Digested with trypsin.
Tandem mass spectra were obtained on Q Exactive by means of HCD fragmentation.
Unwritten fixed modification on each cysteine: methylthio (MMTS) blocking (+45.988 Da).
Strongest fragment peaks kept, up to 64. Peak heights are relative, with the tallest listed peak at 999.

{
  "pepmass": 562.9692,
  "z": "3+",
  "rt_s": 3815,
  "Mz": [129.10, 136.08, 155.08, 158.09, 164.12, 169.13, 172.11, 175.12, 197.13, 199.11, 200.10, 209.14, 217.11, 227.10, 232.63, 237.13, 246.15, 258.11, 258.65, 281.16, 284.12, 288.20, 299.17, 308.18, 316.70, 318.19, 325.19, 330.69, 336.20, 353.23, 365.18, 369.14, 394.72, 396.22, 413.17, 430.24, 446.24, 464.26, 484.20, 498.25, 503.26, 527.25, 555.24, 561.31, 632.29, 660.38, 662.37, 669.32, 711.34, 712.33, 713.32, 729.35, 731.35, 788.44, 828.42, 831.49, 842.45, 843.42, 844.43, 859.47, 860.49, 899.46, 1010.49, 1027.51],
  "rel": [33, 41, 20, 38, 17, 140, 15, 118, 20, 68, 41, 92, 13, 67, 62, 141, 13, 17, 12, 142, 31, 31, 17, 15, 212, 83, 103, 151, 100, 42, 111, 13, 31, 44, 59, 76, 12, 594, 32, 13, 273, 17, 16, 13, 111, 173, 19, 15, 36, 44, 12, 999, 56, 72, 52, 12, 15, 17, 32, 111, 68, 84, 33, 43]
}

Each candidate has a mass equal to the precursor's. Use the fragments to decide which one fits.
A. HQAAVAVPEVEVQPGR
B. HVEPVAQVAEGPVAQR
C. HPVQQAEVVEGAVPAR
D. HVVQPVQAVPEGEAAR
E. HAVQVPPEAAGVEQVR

HVVQPVQAVPEGEAAR (D). b and y ions matched in the spectrum: 1 for A, 2 for B, 3 for C, 22 for D and 1 for E.

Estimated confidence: 0.99
Matched peaks: 175.12 -> y1; 246.15 -> y2; 446.24 -> y4; 503.26 -> y5; 632.29 -> y6; 729.35 -> y7; 365.18 -> y7 2+; 828.42 -> y8; 899.46 -> y9; 1027.51 -> y10; 237.13 -> b2; 336.20 -> b3; 464.26 -> b4; 232.63 -> b4 2+; 561.31 -> b5; 281.16 -> b5 2+; 660.38 -> b6; 330.69 -> b6 2+; 788.44 -> b7; 394.72 -> b7 2+; 859.47 -> b8; 430.24 -> b8 2+; 158.09 -> y1-NH3; 711.34 -> y7-H2O; 712.33 -> y7-NH3; 1010.49 -> y10-NH3; 318.19 -> b3-H2O; 842.45 -> b8-NH3; 209.14 -> a2; 169.13 -> int. PV-CO; 172.11 -> int. QA-CO; 197.13 -> int. PV; 199.11 -> int. PE-CO; 200.10 -> int. QA; 227.10 -> int. PE; 258.11 -> int. GEA; 284.12 -> int. PEG; 299.17 -> int. VQA; 325.19 -> int. VQP; 396.22 -> int. PVQA; 413.17 -> int. PEGE; 484.20 -> int. PEGEA; 555.24 -> int. PEGEAA